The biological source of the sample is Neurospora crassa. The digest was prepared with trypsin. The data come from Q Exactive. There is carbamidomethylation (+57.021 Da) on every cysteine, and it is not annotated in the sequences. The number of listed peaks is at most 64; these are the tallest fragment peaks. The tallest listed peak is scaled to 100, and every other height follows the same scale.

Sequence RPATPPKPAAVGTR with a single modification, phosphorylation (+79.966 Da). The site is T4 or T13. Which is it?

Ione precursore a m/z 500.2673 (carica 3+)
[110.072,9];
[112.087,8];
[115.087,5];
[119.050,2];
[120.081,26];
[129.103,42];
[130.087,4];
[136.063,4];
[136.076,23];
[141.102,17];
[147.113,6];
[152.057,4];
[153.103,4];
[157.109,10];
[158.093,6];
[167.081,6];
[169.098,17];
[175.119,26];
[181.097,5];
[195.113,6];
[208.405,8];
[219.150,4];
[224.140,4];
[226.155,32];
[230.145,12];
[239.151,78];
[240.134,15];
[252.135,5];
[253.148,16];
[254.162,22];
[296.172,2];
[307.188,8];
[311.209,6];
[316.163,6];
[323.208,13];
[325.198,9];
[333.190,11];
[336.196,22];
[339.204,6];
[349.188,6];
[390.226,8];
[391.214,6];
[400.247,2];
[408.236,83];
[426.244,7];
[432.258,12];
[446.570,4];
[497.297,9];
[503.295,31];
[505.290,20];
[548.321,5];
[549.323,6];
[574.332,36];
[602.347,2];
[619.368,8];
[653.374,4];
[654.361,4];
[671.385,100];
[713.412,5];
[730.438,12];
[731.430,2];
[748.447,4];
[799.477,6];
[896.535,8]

The answer is T4, corresponding to RPAT[Phospho]PPKPAAVGTR. The site that agrees with y7 2+ at 336.196, y5 at 503.295 and y7 at 671.385 is T4 and not T13.

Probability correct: 99%
Annotated peaks:
m/z 671.385: y7
m/z 408.236: b4-H3PO4
m/z 574.332: y6
m/z 226.155: int(PK)
m/z 503.295: y5
m/z 175.119: y1
m/z 254.162: b2
m/z 336.196: y7 2+
m/z 505.290: b5-H3PO4
m/z 141.102: int(PA-CO)
m/z 169.098: int(PA)
m/z 253.148: b5-H3PO4 2+
m/z 240.134: int(PAA)
m/z 323.208: int(PPK)
m/z 432.258: y4
m/z 730.438: b7-H3PO4
m/z 333.190: y3
m/z 157.109: y1-H2O
m/z 325.198: b3
m/z 497.297: y10 2+
m/z 896.535: y9
m/z 112.087: Imm-R-NH3
m/z 307.188: b3-H2O
m/z 316.163: y3-NH3
m/z 799.477: y8
m/z 339.204: int(PAAV)
m/z 195.113: int(PP)
m/z 158.093: y1-NH3
m/z 654.361: y7-NH3
m/z 653.374: y7-H2O
m/z 400.247: y8 2+
m/z 602.347: b6-H3PO4